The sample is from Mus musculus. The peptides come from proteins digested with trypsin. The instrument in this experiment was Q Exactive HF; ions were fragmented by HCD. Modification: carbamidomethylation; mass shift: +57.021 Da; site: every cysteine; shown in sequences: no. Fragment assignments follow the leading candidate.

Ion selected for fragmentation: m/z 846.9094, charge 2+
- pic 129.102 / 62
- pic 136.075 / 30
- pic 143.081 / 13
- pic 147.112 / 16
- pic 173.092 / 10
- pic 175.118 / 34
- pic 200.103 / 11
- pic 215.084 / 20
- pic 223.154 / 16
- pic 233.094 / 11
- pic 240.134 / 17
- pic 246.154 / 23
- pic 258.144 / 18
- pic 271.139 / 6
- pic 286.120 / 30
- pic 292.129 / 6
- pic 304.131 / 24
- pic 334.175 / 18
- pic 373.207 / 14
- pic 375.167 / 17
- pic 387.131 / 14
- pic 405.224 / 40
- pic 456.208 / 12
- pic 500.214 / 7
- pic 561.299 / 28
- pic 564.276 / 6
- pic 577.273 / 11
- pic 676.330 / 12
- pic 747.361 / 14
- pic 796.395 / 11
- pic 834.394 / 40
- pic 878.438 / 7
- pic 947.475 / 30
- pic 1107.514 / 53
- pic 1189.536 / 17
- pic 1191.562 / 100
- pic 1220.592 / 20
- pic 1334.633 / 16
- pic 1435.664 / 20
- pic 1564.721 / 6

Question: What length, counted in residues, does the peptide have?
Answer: It contains 15 residues.

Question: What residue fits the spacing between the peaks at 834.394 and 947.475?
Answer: Delta = 113.081; match: leucine or isoleucine (L/I) (residue mass 113.084).

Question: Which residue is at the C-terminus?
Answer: It is arginine (R).

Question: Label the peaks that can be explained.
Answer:
y1 175.118
y2 246.154
y5 561.299
y6 676.330
y7 747.361
y8 834.394
y9 947.475
y10 1107.514
y11 1220.592
y12 1334.633
y13 1435.664
y14 1564.721
b2 258.144
b2-H2O 240.134
b4-NH3 456.208

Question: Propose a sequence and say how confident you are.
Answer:
  KETNLCLSADVSEAR [very strong]

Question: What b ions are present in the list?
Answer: b2.